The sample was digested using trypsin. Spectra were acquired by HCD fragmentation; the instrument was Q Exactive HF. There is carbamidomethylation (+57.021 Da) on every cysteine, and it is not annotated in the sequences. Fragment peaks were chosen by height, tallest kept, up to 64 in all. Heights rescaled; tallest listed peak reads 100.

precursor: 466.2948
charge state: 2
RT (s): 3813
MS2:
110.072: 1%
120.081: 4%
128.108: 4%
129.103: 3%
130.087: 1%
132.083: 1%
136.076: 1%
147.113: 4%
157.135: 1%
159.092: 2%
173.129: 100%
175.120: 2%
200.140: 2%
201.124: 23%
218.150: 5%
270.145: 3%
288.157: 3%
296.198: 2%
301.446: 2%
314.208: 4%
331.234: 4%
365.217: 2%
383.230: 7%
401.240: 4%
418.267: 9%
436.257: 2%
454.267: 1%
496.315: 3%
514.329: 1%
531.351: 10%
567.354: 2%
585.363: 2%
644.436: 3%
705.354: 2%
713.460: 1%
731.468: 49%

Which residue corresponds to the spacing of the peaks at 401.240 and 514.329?
The difference is 113.089, which corresponds to leucine or isoleucine (L/I), residue mass 113.084.

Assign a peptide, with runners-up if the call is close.
SISLLSLAK, near certain

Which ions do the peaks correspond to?
y1 at 147.113; y2 at 218.150; y3 at 331.234; y4 at 418.267; y5 at 531.351; y6 at 644.436; y7 at 731.468; b2 at 201.124; b3 at 288.157; b4 at 401.240; b5 at 514.329; y1-H2O at 129.103; y1-NH3 at 130.087; y2-H2O at 200.140; y3-NH3 at 314.208; y7-H2O at 713.460; b3-H2O at 270.145; b4-H2O at 383.230; b5-H2O at 496.315; a2 at 173.129

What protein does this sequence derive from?
Deoxyribonuclease-2-alpha (dnase2, B0JZP5), residues 218 to 226.